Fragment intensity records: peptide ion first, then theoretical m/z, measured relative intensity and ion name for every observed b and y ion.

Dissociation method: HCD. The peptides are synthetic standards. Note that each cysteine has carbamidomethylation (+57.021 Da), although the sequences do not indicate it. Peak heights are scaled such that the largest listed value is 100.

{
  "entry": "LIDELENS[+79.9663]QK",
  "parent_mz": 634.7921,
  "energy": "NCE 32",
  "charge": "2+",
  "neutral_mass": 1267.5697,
  "MZ": [1155.493, 1042.409, 798.339, 685.255, 556.213, 471.245, 442.170, 342.202, 275.171, 227.175, 147.113],
  "intensity": [11.0, 100.0, 38.0, 14.0, 17.0, 15.0, 11.0, 29.0, 15.0, 53.0, 14.0],
  "ion": ["y_9", "y_8", "y_6", "y_5", "y_4", "b_4", "y_3", "b_3", "y_2", "b_2", "y_1"]
}

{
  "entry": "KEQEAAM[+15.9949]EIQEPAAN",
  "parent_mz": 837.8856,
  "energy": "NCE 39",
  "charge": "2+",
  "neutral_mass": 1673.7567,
  "MZ": [1303.583, 1174.541, 1046.482, 933.398, 804.356, 657.320, 652.295, 586.283, 523.745, 515.246, 501.230, 467.203, 402.681, 386.203, 372.188, 275.135, 258.145, 204.098, 133.061],
  "intensity": [3.0, 4.0, 18.0, 41.0, 17.0, 32.0, 4.0, 17.0, 2.0, 12.0, 5.0, 9.0, 8.0, 11.0, 100.0, 17.0, 12.0, 52.0, 54.0],
  "ion": ["b_11", "b_10", "b_9", "b_8", "b_7", "b_6", "b_11^2", "b_5", "b_9^2", "b_4", "y_5", "b_8^2", "b_7^2", "b_3", "y_4", "y_3", "b_2", "y_2", "y_1"]
}

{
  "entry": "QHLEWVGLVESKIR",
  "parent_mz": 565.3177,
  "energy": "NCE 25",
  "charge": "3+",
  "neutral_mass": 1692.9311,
  "MZ": [1191.616, 1186.694, 1062.573, 1000.615, 963.505, 901.547, 850.421, 844.525, 793.399, 783.444, 760.417, 731.441, 714.914, 703.875, 694.331, 658.372, 632.373, 593.851, 531.790, 508.251, 503.330, 500.811, 482.256, 451.277, 425.714, 422.766, 416.298, 397.203, 379.209, 366.224, 347.669, 316.690, 288.203, 266.125, 252.169, 175.119],
  "intensity": [1.0, 2.0, 3.0, 4.0, 16.0, 44.0, 25.0, 9.0, 8.0, 4.0, 2.0, 56.0, 100.0, 1.0, 14.0, 55.0, 97.0, 38.0, 3.0, 4.0, 42.0, 19.0, 10.0, 43.0, 6.0, 14.0, 8.0, 1.0, 7.0, 38.0, 2.0, 11.0, 6.0, 18.0, 8.0, 11.0],
  "ion": ["b_10", "y_10", "b_9", "y_9", "b_8", "y_8", "b_7", "y_7", "b_6", "y_13^2", "b_13^2", "y_6", "y_12^2", "b_12^2", "b_5", "y_11^2", "y_5", "y_10^2", "b_9^2", "b_4", "y_4", "y_9^2", "b_8^2", "y_8^2", "b_7^2", "y_7^2", "y_3", "b_6^2", "b_3", "y_6^2", "b_5^2", "y_5^2", "y_2", "b_2", "y_4^2", "y_1"]
}

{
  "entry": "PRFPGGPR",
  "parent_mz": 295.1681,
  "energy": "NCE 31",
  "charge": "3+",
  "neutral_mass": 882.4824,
  "MZ": [483.267, 401.230, 393.722, 386.215, 329.193, 272.172, 254.161, 242.137, 201.118, 175.119, 136.589],
  "intensity": [16.0, 25.0, 10.0, 62.0, 18.0, 11.0, 100.0, 6.0, 4.0, 18.0, 8.0],
  "ion": ["y_5", "b_3", "y_7^2", "y_4", "y_3", "y_2", "b_2", "y_5^2", "b_3^2", "y_1", "y_2^2"]
}

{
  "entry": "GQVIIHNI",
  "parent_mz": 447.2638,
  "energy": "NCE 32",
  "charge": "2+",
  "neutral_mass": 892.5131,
  "MZ": [762.426, 708.440, 609.372, 496.288, 383.204, 285.156, 246.145, 186.087, 132.102],
  "intensity": [3.0, 16.0, 20.0, 23.0, 69.0, 14.0, 8.0, 100.0, 11.0],
  "ion": ["b_7", "y_6", "y_5", "y_4", "y_3", "b_3", "y_2", "b_2", "y_1"]
}

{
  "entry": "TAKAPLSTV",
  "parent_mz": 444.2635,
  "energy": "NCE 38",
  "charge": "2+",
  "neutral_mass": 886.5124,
  "MZ": [715.435, 669.393, 582.361, 516.303, 469.277, 372.224, 306.166, 301.187, 235.142, 219.134, 173.092, 118.086],
  "intensity": [10.0, 11.0, 14.0, 19.0, 22.0, 100.0, 8.0, 21.0, 5.0, 82.0, 50.0, 98.0],
  "ion": ["y_7", "b_7", "b_6", "y_5", "b_5", "b_4", "y_3", "b_3", "b_5^2", "y_2", "b_2", "y_1"]
}

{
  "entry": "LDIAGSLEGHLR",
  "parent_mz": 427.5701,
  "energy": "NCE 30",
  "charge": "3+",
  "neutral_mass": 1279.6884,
  "MZ": [939.501, 868.464, 811.442, 724.410, 611.326, 584.309, 526.796, 482.283, 470.261, 434.735, 425.262, 406.225, 362.709, 342.202, 306.167, 288.203, 241.645, 229.118, 213.135, 175.119],
  "intensity": [49.2, 60.0, 16.9, 26.1, 83.1, 4.6, 10.8, 92.3, 86.1, 66.2, 15.4, 30.8, 27.7, 10.8, 7.7, 16.9, 6.2, 100.0, 3.1, 21.5],
  "ion": ["y_9", "y_8", "y_7", "y_6", "y_5", "y_11^2", "y_10^2", "y_4", "b_5", "y_8^2", "y_3", "y_7^2", "y_6^2", "b_3", "y_5^2", "y_2", "y_4^2", "b_2", "y_3^2", "y_1"]
}